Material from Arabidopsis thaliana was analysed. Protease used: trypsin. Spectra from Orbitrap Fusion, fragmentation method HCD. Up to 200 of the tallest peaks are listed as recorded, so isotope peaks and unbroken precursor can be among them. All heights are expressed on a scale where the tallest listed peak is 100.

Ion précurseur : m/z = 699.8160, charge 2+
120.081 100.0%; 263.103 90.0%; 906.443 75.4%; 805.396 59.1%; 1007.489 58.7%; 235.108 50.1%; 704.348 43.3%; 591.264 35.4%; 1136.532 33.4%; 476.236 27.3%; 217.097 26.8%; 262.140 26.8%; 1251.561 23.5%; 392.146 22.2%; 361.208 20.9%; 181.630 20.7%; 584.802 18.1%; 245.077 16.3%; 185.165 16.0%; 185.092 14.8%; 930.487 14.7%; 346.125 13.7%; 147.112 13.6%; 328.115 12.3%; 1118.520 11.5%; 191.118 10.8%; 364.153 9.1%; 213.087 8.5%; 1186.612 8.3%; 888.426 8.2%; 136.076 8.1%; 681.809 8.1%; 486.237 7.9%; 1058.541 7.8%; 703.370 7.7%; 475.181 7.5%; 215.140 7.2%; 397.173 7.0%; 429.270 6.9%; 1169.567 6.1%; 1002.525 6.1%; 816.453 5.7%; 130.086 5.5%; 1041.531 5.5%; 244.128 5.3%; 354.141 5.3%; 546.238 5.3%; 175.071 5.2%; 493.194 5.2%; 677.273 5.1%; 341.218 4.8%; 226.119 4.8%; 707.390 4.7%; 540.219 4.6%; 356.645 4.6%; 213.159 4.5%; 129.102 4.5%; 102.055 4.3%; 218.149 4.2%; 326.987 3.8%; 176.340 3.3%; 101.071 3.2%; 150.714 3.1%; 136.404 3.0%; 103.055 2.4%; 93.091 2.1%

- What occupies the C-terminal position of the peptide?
  The residue is lysine (K).

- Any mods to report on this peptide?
  Modifications to report: none.

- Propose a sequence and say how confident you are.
  FDETTTLDDVDK (confident)

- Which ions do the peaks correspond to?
  y(1) 147.11, y(2) 262.14, y(3) 361.21, y(4) 476.24, y(5) 591.26, y(6) 704.35, y(7) 805.40, y(8) 906.44, y(9) 1007.49, y(10) 1136.53, y(11) 1251.56, b(2) 263.10, b(3) 392.15, b(4) 493.19, y(1)-18 129.10, y(1)-17 130.09, y(2)-18 244.13, y(8)-18 888.43, y(10)-18 1118.52, b(4)-18 475.18, b(6)-18 677.27, a(2) 235.11, a(3) 364.15, TL internal 215.14, DE internal 245.08, DET-18 internal 328.12, DET internal 346.13, imm(E) 102.06, imm(F) 120.08

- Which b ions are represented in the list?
  b2, b3 and b4.

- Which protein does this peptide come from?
  Glycine dehydrogenase (decarboxylating) 1, mitochondrial (GLDP1, Q94B78), residues 492 to 503; number of other genes with the same peptide: 7.

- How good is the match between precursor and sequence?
  Calculation gives m/z 699.8172, hence an error of -1.7 ppm.